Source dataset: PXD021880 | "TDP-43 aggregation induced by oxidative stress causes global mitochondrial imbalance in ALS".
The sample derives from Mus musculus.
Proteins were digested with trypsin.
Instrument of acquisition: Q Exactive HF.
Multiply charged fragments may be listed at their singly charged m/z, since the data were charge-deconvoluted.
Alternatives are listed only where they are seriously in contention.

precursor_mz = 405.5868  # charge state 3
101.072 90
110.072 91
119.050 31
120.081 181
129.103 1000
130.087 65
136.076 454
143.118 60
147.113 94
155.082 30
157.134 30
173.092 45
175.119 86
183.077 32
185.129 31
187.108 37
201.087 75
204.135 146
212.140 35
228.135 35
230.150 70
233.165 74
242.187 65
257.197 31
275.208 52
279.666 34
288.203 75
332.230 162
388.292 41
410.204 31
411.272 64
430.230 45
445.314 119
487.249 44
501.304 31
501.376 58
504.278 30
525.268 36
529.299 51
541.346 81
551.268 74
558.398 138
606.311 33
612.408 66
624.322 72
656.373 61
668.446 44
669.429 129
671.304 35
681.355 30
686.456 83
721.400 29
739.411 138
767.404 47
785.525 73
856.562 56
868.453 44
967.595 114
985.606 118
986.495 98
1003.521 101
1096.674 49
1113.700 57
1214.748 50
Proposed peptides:
* TKEAVQLLK(cam)K [0.65]
Measured neutral mass: 1213.739 Da
Fragment ions: 147.11: y1, 332.23: y2, 445.31: y3, 558.40: y4, 686.46: y5, 785.53: y6, 856.56: y7, 985.61: y8, 1113.70: y9, 230.15: b2, 430.23: b4, 529.30: b5, 129.10: y1-H2O, 130.09: y1-NH3, 669.43: y5-NH3, 967.60: y8-H2O, 1096.67: y9-NH3, 212.14: b2-H2O, 501.30: a5, 1214.75: p, 101.07: imm. Q